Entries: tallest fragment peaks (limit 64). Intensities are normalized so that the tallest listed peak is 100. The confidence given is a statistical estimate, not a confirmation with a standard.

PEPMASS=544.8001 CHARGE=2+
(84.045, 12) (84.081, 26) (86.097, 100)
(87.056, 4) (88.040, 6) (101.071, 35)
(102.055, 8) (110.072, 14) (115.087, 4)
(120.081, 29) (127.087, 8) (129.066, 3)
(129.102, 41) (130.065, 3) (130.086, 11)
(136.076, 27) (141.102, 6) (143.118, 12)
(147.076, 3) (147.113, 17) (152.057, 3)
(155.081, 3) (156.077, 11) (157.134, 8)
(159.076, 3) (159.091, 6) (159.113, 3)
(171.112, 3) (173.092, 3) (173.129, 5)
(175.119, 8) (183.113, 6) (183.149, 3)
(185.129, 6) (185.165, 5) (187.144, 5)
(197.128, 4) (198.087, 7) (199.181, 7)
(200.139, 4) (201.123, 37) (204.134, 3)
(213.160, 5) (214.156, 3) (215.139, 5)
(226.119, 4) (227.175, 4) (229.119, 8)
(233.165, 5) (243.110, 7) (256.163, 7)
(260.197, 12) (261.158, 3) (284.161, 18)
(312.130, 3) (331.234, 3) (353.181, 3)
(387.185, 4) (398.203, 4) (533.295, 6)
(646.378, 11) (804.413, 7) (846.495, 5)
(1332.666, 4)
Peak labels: 84.081 -> imm(K-NH3), 86.097 -> imm(L/I), 87.056 -> imm(N), 88.040 -> imm(D), 101.071 -> a1, 129.066 -> b1, 129.102 -> y1-H2O, 130.086 -> y1-NH3, 147.113 -> y1, 243.110 -> b2, 260.197 -> y2, 312.130 -> b3-H2O, 331.234 -> y3, 387.185 -> ISDA internal, 533.295 -> y5, 646.378 -> y6, 846.495 -> y8
Assignment: [Carbamidomethyl]-ANSIISDALK (more likely than not)

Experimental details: Organism: Mus musculus. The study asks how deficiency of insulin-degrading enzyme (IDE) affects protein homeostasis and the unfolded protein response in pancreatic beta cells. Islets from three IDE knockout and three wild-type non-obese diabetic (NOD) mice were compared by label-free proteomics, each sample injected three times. Sample conditions: strain: NOD; material: pancreatic islets. The digesting enzyme was trypsin. Instrument for these spectra: timsTOF. Processing: isotope clusters collapsed and converted to charge 1; other peaks left as measured.